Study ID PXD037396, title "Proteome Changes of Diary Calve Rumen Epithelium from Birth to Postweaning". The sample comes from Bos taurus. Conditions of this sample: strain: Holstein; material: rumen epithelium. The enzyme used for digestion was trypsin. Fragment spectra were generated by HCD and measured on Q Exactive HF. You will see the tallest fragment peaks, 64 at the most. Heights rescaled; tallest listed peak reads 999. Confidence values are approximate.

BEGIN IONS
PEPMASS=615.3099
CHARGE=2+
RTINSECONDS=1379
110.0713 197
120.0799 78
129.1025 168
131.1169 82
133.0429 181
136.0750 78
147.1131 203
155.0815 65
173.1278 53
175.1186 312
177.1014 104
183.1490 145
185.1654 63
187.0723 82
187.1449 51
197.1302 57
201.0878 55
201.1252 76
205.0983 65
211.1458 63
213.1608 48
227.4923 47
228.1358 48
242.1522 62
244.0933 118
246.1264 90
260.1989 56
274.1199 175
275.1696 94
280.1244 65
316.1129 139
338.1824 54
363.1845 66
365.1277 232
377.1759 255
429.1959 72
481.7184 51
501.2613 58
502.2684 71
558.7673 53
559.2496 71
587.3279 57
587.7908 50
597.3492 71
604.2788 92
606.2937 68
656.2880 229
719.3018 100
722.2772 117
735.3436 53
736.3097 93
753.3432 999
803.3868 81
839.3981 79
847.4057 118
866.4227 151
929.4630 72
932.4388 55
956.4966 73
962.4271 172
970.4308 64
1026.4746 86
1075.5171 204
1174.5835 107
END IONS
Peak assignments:
110.0713 immonium H
129.1025 y1-H2O
133.0429 immonium C(cam)
147.1131 y1
246.1264 a2
260.1989 y2
274.1199 b2
558.7673 y9^2+
606.2937 p-H2O^2+
839.3981 b7
956.4966 y8
970.4308 b8
Likeliest peptide: IC(cam)SHVQNMIK
ID confidence: fair